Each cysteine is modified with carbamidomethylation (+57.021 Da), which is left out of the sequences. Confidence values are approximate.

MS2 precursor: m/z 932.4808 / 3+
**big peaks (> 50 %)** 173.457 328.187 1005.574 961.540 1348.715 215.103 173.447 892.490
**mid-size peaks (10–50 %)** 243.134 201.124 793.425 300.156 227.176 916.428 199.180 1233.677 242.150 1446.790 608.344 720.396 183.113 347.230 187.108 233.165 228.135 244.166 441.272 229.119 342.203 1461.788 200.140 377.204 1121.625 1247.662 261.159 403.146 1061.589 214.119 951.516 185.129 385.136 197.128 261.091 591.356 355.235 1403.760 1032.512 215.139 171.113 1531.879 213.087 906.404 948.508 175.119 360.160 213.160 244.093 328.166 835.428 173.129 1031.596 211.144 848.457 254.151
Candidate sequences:
1. LGEMEVWALEAYGASNILQEMLTVK - fairly high
Formula: C125H199N29O39S2
Matched intensity: 14%
Protein's organism: Fusobacterium nucleatum
Neutral mass: 2794.421 Da
Residues the ladder does not order: L1-G2, M4-A8, L9-Y12, G13-I17, M21-L22, T23-K25
Annotated peaks:
mz,ion
347.230,y(3)
591.356,y(5)
720.396,y(6)
848.457,y(7)
961.540,y(8)
1403.760,y(13)
171.113,b(2)
300.156,b(3)
916.428,b(8)

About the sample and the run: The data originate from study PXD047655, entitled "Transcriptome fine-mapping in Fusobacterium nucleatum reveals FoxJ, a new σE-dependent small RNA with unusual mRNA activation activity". The sample under study is from Fusobacterium nucleatum subsp. nucleatum ATCC 23726. Protein cleavage by trypsin. For these measurements the instrument was Orbitrap Fusion and fragmentation was done by HCD.